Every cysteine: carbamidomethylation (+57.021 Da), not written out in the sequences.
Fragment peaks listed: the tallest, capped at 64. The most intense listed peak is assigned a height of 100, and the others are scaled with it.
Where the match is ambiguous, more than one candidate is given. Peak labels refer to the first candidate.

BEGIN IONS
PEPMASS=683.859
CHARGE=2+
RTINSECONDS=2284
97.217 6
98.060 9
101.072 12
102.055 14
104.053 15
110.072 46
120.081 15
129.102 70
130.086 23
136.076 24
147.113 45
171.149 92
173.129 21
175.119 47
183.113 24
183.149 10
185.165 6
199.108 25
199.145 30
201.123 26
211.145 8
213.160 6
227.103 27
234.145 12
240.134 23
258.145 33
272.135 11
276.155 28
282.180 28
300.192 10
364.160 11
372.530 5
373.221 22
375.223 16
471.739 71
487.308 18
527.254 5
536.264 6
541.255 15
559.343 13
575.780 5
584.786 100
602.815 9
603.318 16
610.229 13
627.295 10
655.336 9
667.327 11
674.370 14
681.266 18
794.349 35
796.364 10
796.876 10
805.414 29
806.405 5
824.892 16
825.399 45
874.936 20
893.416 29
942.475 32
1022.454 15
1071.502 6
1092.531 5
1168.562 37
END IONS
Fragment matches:
| m/z | ion |
|---|---|
| 102.055 | immonium E |
| 104.053 | immonium M |
| 110.072 | immonium H |
| 129.102 | y1-H2O |
| 130.086 | y1-NH3 |
| 147.113 | y1 |
| 171.149 | a2 |
| 185.165 | internal LV-CO |
| 199.108 | internal PE-CO |
| 199.145 | b2 |
| 213.160 | internal LV |
| 227.103 | internal PE |
| 258.145 | y2-H2O |
| 276.155 | y2 |
| 364.160 | internal PEH |
| 375.223 | y3 |
| 471.739 | y8²⁺ |
| 527.254 | y9-H2O²⁺ |
| 536.264 | y9²⁺ |
| 559.343 | y5 |
| 575.780 | y10-H2O²⁺ |
| 584.786 | y10²⁺ |
| 610.229 | internal PEHMD |
| 674.370 | y6 |
| 681.266 | internal PEHMDA |
| 805.414 | y7 |
| 942.475 | y8 |
| 1071.502 | y9 |
| 1168.562 | y10 |
Best hit: VVPEHMDALVEK (prob. 99%)
PTMs: none | Calculated monoisotopic mass: 1365.6962 Da | Bonds covered: 9 of 11 | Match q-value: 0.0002 | Observed mass: 1365.703 Da | Order not shown by the fragments: A8-L9

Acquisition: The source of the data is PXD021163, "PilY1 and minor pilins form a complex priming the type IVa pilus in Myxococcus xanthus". The origin of the sample is Myxococcus xanthus DK 1622. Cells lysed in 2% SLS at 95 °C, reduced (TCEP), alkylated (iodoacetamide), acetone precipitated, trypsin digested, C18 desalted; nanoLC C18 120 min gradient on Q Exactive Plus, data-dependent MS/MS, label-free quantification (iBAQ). The sample: strain: DK1622 derivative. Peptides were generated by digestion with trypsin.